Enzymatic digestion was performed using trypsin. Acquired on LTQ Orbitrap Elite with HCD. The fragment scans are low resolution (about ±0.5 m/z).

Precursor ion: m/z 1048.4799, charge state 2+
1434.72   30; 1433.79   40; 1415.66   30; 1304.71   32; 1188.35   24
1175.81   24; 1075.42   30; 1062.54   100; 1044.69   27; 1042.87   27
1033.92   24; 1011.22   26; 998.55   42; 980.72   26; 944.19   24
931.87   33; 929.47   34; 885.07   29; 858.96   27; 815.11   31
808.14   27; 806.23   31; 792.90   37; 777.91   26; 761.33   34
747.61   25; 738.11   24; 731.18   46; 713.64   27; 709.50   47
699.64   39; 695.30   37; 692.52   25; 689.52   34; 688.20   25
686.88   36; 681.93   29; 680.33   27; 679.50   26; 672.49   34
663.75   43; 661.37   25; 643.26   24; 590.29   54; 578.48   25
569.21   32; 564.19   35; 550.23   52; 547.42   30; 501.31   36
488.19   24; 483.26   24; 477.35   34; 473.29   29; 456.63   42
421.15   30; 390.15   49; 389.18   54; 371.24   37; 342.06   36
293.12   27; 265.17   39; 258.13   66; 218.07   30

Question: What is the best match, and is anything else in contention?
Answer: YEQEIEELDEEVLSGDKA (high, 99%)

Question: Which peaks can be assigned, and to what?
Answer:
* 218.07 = y2
* 477.35 = y5
* 590.29 = y6
* 689.52 = y7
* 1062.54 = y10
* 1175.81 = y11
* 1304.71 = y12
* 1433.79 = y13
* 293.12 = b2
* 421.15 = b3
* 550.23 = b4
* 1044.69 = y10-H2O
* 265.17 = a2
* 1434.72 = y13 isotope